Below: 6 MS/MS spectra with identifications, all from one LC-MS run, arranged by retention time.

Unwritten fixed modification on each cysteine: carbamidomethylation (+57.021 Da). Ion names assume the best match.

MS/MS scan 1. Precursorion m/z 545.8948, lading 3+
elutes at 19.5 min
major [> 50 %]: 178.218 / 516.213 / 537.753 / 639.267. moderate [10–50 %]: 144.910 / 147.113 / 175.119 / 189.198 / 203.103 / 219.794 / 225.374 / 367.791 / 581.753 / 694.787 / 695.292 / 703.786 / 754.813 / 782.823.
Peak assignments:
ion	m/z
y1	175.119
y9++	581.753
y10++	639.267
y11-H2O++	694.787
y11-H2O++ iso1	695.292
y11++	703.786
y13++	782.823
Sequences that fit: {"AGTEDEEEEEEGRR": "90%"}
Modified residues: none | Order not fixed by the main ion series: G2-T3, E6-R13

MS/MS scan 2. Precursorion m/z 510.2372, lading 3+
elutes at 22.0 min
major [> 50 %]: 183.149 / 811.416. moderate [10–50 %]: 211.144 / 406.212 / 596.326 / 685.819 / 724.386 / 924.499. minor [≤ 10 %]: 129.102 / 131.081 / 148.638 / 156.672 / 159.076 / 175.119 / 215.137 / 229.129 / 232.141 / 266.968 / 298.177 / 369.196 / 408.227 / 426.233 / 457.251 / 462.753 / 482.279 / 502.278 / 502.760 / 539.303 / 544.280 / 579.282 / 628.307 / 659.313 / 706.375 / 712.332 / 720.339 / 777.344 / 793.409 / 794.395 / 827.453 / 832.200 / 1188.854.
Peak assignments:
ion	m/z
a2	131.081
b2	159.076
y1	175.119
y4++	229.129
y2	232.141
y4	457.251
y5	544.280
y11++	628.307
y6	659.313
y12++	685.819
Sequences that fit: {"GTDVREPDDSPQGR": "90%"}
Modified residues: none | Order not fixed by the main ion series: G1-T2, V4-D8, P11-Q12

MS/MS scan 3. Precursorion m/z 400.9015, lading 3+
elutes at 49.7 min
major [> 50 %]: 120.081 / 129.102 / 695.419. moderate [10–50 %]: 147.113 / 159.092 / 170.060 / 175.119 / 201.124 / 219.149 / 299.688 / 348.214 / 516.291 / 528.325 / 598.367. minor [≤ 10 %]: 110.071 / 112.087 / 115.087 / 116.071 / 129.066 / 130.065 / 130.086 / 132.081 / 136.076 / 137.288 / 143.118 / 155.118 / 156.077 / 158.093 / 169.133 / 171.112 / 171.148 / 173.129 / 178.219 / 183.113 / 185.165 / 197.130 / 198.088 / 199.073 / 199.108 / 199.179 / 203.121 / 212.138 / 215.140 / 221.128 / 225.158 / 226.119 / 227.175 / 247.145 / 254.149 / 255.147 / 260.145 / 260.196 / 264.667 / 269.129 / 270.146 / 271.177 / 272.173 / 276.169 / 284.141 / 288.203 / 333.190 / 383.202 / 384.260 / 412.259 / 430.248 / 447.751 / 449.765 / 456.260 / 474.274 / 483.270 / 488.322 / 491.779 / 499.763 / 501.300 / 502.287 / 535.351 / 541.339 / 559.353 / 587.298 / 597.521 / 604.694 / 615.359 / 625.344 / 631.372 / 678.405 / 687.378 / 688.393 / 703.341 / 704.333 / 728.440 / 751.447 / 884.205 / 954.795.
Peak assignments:
ion	m/z
imm R-NH3	112.087
imm F	120.081
y1-NH3	158.093
y1	175.119
a2	219.149
int PQ	226.119
b2	247.145
int MK	260.145
y5++	299.688
y6++	348.214
y7++	412.259
y5	598.367
y6	695.419
Sequences that fit: {"FVMKPPQVVR": "98%"}
Modified residues: none | Order not fixed by the main ion series: F1-V2, P6-V9

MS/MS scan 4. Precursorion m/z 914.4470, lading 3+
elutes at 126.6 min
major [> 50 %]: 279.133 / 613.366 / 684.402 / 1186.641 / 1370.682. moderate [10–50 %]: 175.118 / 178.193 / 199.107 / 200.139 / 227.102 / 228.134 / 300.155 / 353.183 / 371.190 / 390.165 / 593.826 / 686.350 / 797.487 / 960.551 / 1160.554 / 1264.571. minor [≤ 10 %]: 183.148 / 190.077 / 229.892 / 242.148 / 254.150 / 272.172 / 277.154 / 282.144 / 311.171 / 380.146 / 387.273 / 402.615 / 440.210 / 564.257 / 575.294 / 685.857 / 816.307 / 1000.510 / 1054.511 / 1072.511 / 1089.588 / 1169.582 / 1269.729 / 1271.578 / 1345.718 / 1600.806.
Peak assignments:
ion	m/z
y1	175.118
int TP	199.107
int PE	227.102
int GIA	242.148
int YL	277.154
b3-H2O	282.144
b3	300.155
b4-H2O	353.183
b4	371.190
y3	387.273
int PEY	390.165
y10++	593.826
y5	613.366
y6	684.402
y7	797.487
y8	960.551
b11-H2O	1072.511
y9	1089.588
y10	1186.641
Sequences that fit: {"EGIAISDTTTTFCGTPEYLAPEVIR": "90%"}
Modified residues: only the fixed ones | Order not fixed by the main ion series: E1-I3, I5-T15, P21-E22, V23-I24

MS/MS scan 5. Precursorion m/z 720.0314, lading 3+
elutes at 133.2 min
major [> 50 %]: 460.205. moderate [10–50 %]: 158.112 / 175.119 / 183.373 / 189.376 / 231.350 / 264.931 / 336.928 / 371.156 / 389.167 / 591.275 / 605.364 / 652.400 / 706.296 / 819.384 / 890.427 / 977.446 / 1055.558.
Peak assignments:
ion	m/z
y1	175.119
int EATS	389.167
y5	591.275
b6	652.400
y6	706.296
y7	819.384
y8	890.427
y9	977.446
Sequences that fit: {"QPTVLILDEATSALDAESER": "90%"}
Modified residues: none | Order not fixed by the main ion series: Q1-I6, L7-T11, A16-E19

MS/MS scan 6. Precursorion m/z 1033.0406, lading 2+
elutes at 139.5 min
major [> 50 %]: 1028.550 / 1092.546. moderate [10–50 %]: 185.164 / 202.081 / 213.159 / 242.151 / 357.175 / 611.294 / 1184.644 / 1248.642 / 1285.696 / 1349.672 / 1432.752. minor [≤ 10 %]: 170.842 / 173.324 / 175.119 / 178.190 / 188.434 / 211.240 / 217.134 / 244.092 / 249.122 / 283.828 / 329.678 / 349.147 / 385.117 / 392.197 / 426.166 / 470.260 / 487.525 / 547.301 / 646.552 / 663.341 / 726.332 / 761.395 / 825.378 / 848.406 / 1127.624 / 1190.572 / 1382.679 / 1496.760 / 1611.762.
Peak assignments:
ion	m/z
y1	175.119
a2	185.164
b2	213.159
int LQD	357.175
int ILQD	470.260
y5-CH4SO	547.301
y5	611.294
y6	726.332
y7-CH4SO	761.395
y7	825.378
y10-CH4SO	1028.550
y10	1092.546
y11-CH4SO	1127.624
y12-CH4SO	1184.644
y12	1248.642
y13	1349.672
y14-CH4SO	1432.752
y14	1496.760
y15	1611.762
Sequences that fit: {"VILQDFTGVPAVVDFAAM[+15.9949]R": "99%"}
Modified residues: oxidation on M18 | Order not fixed by the main ion series: V1-I2, L3-Q4, G8-V9, P10-V12, F15-M18

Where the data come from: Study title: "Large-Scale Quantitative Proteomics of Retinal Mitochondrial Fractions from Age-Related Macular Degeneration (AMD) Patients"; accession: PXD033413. The sample is from Homo sapiens. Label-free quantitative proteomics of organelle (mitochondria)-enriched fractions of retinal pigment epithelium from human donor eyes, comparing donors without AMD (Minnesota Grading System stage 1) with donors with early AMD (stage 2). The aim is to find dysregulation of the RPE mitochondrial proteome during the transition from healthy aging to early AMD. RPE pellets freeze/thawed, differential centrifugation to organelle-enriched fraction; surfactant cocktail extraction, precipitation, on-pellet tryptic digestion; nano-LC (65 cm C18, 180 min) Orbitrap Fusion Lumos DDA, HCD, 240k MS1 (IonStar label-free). Recorded for this sample: material: retinal pigment epithelium, organelle-enriched fraction; clinical group: early AMD (Minnesota Grading System stage 2). Proteins were proteolysed with trypsin. Data acquired on Orbitrap Fusion Lumos.